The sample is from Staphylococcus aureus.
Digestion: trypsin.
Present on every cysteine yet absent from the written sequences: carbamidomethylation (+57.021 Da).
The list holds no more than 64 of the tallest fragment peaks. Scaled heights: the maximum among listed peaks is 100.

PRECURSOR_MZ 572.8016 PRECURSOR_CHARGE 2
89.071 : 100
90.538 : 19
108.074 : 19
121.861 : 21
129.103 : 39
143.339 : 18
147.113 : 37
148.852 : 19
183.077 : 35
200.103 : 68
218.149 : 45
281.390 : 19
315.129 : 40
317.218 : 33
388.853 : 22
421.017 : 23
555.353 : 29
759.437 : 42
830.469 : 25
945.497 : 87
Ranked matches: {"AQDANTVQVAK": 0.99}
Modifications: none
Theoretical neutral mass: 1143.5884 Da
Precursor error: +0.2 ppm
Bonds covered: 6 of 10
Stretches of unproven order: A1-Q2, N5-Q8
Annotated peaks: y9 945.50 | b2 200.10 | y2 218.15 | y7 759.44 | b3 315.13 | y1-H2O 129.10 | y1 147.11 | b2-NH3 183.08 | y3 317.22 | y8 830.47